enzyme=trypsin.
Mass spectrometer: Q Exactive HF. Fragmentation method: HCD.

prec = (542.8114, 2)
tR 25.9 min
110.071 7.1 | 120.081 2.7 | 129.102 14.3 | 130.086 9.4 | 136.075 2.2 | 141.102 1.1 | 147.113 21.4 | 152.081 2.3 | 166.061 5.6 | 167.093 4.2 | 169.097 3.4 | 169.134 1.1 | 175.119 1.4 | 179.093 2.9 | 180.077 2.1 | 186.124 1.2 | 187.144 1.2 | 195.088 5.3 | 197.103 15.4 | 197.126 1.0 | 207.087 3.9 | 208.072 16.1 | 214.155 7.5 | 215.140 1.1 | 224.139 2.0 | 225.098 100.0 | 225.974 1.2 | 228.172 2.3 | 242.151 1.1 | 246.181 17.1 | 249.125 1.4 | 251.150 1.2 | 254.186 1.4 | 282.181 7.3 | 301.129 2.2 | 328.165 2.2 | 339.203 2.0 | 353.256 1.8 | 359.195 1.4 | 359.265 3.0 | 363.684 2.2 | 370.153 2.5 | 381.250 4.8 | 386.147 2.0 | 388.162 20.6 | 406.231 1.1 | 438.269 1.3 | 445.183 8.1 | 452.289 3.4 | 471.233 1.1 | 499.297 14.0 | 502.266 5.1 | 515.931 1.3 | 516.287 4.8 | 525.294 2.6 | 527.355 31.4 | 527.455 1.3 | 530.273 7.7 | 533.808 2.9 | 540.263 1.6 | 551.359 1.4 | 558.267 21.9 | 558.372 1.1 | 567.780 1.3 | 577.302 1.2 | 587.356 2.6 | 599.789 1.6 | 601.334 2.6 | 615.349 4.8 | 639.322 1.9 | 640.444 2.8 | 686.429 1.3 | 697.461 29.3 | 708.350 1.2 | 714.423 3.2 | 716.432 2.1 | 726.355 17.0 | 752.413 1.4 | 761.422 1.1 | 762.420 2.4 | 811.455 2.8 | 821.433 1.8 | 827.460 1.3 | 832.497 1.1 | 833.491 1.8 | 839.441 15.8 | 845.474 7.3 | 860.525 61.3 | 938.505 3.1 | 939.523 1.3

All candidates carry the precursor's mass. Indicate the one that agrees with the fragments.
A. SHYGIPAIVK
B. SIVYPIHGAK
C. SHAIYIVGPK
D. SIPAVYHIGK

The answer is A, SHYGIPAIVK. Count the b and y ions that match: 17 for A, 3 for B, 5 for C and 3 for D.

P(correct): 0.99
Ions assigned:
b2 225.098
y8 860.525
y5 527.355
y7 697.461
b5 558.267
y1 147.113
b3 388.162
y2 246.181
b7 726.355
b8 839.441
a2 197.103
y1-H2O 129.102
y9++ 499.297
y1-NH3 130.086
b4 445.183
a5 530.273
IPA internal 282.181
imm(H) 110.071
PAIV internal 381.250
b2-H2O 207.087
PA internal 169.097
b9 938.505
y3 359.265
p-H2O++ 533.808
y6 640.444
b3-H2O 370.153
y2-H2O 228.172
imm(Y) 136.075
HY internal 301.129
b6++ 328.165
b7++ 363.684
GIPA internal 339.203
b8-H2O 821.433
b7-H2O 708.350
HYGI internal 471.233
PA-CO internal 141.102